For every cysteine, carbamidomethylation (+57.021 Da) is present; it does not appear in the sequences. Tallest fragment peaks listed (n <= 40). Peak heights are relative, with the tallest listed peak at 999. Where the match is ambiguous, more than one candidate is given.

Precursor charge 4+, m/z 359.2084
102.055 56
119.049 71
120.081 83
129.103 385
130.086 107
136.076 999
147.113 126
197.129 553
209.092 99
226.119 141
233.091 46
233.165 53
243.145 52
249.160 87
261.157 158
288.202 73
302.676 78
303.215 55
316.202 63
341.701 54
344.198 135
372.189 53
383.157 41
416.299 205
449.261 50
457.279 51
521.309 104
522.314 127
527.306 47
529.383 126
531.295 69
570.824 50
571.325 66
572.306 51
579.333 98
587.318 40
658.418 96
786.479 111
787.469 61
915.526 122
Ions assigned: 147.113 y1 +K | 303.215 y2 +R | 416.299 y3 +L | 529.383 y4 +L | 658.418 y5 +E | 786.479 y6 +Q | 915.526 y7 +E | 522.314 y8²⁺ +K | 579.333 y9²⁺ +N | 129.103 y1-H2O | 130.086 y1-NH3 | 449.261 y7-H2O²⁺ | 570.824 y9-NH3²⁺ | 249.160 a2 | 243.145 NK internal | 372.189 NKE internal | 102.055 immonium E | 136.076 immonium Y | 571.325 y9-NH3²⁺ isotope
Candidates, best first:
1) LYNKEQELLRK 0.99
Elemental formula: C64H108N18O19
From protein: Acyl-CoA dehydrogenase, short-chain specific (acdB, Q188I5)
Protein positions: 2-12
Precursor neutral mass: 1432.804 Da
Order not fixed by the main ion series: L1-Y2

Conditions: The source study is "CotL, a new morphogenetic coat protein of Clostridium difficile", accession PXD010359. The sample material stems from Clostridioides difficile 630. Sample details: strain: 630; material: spores; extract: total spore proteins, urea 8 M. The proteins had been digested by trypsin. The instrument was Q Exactive HF, and the fragmentation method was HCD.